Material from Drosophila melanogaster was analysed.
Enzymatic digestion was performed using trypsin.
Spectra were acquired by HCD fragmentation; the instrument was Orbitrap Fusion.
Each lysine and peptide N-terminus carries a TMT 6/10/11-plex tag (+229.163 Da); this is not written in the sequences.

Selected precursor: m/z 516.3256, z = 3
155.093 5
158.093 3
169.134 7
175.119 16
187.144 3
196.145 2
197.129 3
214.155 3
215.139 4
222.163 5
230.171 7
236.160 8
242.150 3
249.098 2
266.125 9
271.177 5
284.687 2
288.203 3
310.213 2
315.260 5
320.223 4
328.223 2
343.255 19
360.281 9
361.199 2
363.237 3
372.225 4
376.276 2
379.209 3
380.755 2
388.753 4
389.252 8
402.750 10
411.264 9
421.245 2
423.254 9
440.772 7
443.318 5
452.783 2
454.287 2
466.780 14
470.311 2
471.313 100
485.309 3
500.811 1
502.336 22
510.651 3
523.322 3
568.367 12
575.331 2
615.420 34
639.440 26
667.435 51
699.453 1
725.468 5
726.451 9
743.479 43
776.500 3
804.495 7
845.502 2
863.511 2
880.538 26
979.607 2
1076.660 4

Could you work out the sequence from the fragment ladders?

The 3+ precursor ion, m/z 516.3256, has neutral mass 1545.955 Da.

y series | from C-terminus | start H2O + H+ (19.018):
y1 175.119: +156.101 = R
y2 288.203: +113.084 = L/I
y3 389.252: +101.049 = T
y4 502.336: +113.084 = L/I
y5 615.420: +113.084 = L/I
y6 743.479: +128.059 = Q
y7 880.538: +137.059 = H
y8 979.607: +99.069 = V
y9 1076.660: +97.053 = P
From the last y ion up to MH+: 470.30 = a gap that may be L/I + Q, after taking off the terminal +229.16 (this step gives no order)

b series, N-terminal end first, starting from the mass of a proton (1.007):
b1 343.255: +342.248 = L/I with the terminal +229.16
b2 471.313: +128.058 = Q
b3 568.367: +97.054 = P
b4 667.435: +99.068 = V
b5 804.495: +137.060 = H

The spectrum is assigned to LQPVHQILTLR, calculated mass 1545.956 Da. These steps cannot tell L from I.

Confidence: 99%
Assigned peaks:
175.119 → y1 +R
288.203 → y2 +L
389.252 → y3 +T
502.336 → y4 +L
615.420 → y5 +I
743.479 → y6 +Q
880.538 → y7 +H
440.772 → y7^2
979.607 → y8 +V
1076.660 → y9 +P
343.255 → b1 +L
471.313 → b2 +Q
568.367 → b3 +P
667.435 → b4 +V
804.495 → b5 +H
402.750 → b5^2
466.780 → b6^2 +Q
523.322 → b7^2 +I
158.093 → y1-NH3
271.177 → y2-NH3
372.225 → y3-NH3
485.309 → y4-NH3
725.468 → y6-H2O
726.451 → y6-NH3
363.237 → y6-H2O^2
863.511 → y7-NH3
454.287 → b2-NH3
315.260 → a1
443.318 → a2
639.440 → a4
776.500 → a5
510.651 → parent-NH3^3
169.134 → internal-PV-CO
187.144 → internal-LT-CO
197.129 → internal-PV
214.155 → internal-QI-CO
215.139 → internal-LT
242.150 → internal-QI
266.125 → internal-HQ
310.213 → internal-ILT-H2O
328.223 → internal-ILT
379.209 → internal-HQI
575.331 → internal-PVHQI
230.171 → cleaved tag